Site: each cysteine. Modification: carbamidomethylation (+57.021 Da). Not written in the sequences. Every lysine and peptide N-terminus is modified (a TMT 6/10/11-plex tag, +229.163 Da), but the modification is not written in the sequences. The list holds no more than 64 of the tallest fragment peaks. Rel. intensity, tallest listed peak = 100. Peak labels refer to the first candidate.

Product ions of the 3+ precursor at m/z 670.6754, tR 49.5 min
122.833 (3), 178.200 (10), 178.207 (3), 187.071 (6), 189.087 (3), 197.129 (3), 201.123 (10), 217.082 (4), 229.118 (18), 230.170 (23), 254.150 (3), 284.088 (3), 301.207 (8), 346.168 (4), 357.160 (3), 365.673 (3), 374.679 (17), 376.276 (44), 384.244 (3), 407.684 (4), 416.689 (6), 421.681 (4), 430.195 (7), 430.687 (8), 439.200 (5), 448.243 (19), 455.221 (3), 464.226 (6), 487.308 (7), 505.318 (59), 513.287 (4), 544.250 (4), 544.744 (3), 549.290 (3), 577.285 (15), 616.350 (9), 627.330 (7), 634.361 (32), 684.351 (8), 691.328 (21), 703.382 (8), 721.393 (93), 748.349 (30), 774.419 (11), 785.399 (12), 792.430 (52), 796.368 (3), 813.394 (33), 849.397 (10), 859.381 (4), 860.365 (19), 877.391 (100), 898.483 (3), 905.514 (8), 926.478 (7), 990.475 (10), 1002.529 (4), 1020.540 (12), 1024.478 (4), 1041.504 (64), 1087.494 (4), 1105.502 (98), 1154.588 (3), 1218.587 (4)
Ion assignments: 376.276 is y1 | 505.318 is y2 | 634.361 is y3 | 721.393 is y4 | 792.430 is y5 | 905.514 is y6 | 1020.540 is y7 | 301.207 is b1 | 448.243 is b2 | 577.285 is b3 | 691.328 is b4 | 748.349 is b5 | 877.391 is b6 | 990.475 is b7 | 1105.502 is b8 | 1218.587 is b9 | 487.308 is y2-H2O | 616.350 is y3-H2O | 703.382 is y4-H2O | 774.419 is y5-H2O | 1002.529 is y7-H2O | 384.244 is b2-CH4SO | 513.287 is b3-CH4SO | 627.330 is b4-CH4SO | 684.351 is b5-CH4SO | 813.394 is b6-CH4SO | 859.381 is b6-H2O | 860.365 is b6-NH3 | 926.478 is b7-CH4SO | 1041.504 is b8-CH4SO | 1087.494 is b8-H2O | 1154.588 is b9-CH4SO | 549.290 is a3 | 849.397 is a6 | 187.071 is internal GE | 189.087 is internal SE-CO | 201.123 is internal ID-CO | 217.082 is internal SE | 229.118 is internal ID | 230.170 is intact tag
Assignment: AM[+15.9949]ENGEIDLASEEK (prob. 99%)
Chemical formula: C78[13C]8H142N18[15N]2O32S
Calculated mass: 2009.0029 Da
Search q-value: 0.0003
Source protein: Oxysterol-binding protein-related protein 1 (Osbpl1a, Q91XL9)
Location: 880-893
Measured neutral mass: 2009.004 Da
Order not shown by the fragments: none

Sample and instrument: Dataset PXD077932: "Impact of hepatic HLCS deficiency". The biological material was derived from Mus musculus. Experimental condition: run type: fraction series; material: liver; genotype: Hlcs floxed; time: 24 h fasted; tmt mix: eGFP-injected control and iCre-injected Hlcs liver knockout; fraction: 8. The peptides result from digestion with trypsin. Measured on Orbitrap Fusion Lumos (HCD).